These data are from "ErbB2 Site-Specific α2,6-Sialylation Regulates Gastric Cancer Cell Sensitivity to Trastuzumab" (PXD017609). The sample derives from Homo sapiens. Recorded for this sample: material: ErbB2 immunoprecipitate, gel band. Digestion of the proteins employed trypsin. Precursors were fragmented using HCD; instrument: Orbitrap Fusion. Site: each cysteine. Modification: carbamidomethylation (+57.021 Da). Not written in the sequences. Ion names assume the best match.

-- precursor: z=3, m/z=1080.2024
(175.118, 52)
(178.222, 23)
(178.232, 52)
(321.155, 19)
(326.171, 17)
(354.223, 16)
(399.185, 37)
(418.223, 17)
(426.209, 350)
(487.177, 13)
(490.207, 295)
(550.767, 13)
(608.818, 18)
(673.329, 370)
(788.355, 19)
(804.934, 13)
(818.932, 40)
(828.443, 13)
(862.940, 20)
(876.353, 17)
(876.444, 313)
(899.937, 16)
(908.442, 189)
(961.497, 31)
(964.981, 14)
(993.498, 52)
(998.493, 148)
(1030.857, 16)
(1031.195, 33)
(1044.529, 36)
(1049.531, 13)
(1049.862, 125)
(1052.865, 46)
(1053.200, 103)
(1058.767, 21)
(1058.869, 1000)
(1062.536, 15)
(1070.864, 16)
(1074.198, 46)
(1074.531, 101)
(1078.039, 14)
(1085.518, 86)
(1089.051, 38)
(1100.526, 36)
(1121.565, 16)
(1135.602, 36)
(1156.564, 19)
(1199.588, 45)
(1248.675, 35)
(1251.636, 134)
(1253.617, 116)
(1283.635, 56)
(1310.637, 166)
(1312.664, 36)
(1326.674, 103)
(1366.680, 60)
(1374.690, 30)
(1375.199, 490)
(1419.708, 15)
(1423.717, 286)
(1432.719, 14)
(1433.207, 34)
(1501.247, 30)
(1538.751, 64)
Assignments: y_1+ +R 175.12; y_5+ 673.33; y_6+ +D 788.36; y_8+ +PL 998.49; y_9+ +S 1085.52; y_10+ +A 1156.56; y_11+ +P 1253.62; y_12+ +G 1310.64; y_13+ +L 1423.72; y_14+ +D 1538.75; y_23++ 1326.67; y_24++ +P 1375.20; y_25++ +D 1432.72; y_27+++ +AR 1031.20; b_4+ 490.21; b_10++ 608.82; b_15++ 908.44; b_16++ +L 964.98; b_17++ +G 993.50; b_23++ 1283.64; y_2-NH3+ 321.16; y_24-NH3++ 1366.68; b_4-CH4SO+ 426.21; b_9-NH3+ 1100.53; b_9-NH3++ 550.77; b_10-NH3+ 1199.59; b_15-NH3++ 899.94; precursor-CH4SO+++ 1058.87; precursor-H2O+++ 1074.20; precursor-NH3+++ 1074.53; int(PLD) 326.17; int(QNED) 487.18
Candidate sequences:
#1 M(ox)ARDPQRFVVIQNEDLGPASPLDSTFYR (99%)
Mass error: -0.7 ppm
Explained intensity: 75%
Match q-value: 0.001
Taxon: Homo sapiens
Observed mass: 3237.585 Da
Stretches of unproven order: A2-R3, Q6-V10, I11-E14, P21-L22, S24-Y27